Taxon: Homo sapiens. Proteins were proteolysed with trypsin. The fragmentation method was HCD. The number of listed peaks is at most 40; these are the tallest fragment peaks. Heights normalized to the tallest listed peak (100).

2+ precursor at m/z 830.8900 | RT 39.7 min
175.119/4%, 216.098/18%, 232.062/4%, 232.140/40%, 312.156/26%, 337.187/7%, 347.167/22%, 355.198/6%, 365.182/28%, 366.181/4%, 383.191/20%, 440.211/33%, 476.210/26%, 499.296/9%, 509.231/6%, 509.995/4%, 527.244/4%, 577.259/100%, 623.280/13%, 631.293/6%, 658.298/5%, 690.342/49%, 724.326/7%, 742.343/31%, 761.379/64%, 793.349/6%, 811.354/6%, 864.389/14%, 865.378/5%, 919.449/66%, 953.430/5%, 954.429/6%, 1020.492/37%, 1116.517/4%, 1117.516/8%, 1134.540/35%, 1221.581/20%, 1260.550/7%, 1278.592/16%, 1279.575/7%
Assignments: y1 (175.119), y2 (232.140), y3 (347.167), y4 (476.210), y5 (577.259), y6 (690.342), y7 (761.379), y9 (919.449), y10 (1020.492), y11 (1134.540), y12 (1221.581), y13 (1278.592), b3 (312.156), b4 (383.191), b5 (440.211), b6 (527.244), b8 (742.343), y11-H2O (1116.517), y11-NH3 (1117.516), y13-NH3 2+ (631.293), b4-H2O (365.182), b6-H2O (509.231), b7-H2O (623.280), b8-H2O (724.326), b9-H2O (811.354), b11-H2O (953.430), a4 (355.198), NT internal (216.098)
ID: [Gln->pyro-Glu]-QLSAGSNTSAALTEDGR, probability 0.99
Mods: cyclisation to pyroglutamate on the N-terminus
Calculated mass: 1659.7700 Da
Explained intensity: 90%
Protein match: X-linked retinitis pigmentosa GTPase regulator (RPGR, Q92834)
Measured neutral mass: 1659.765 Da
Order not fixed by the main ion series: Q1-S3, S9-A10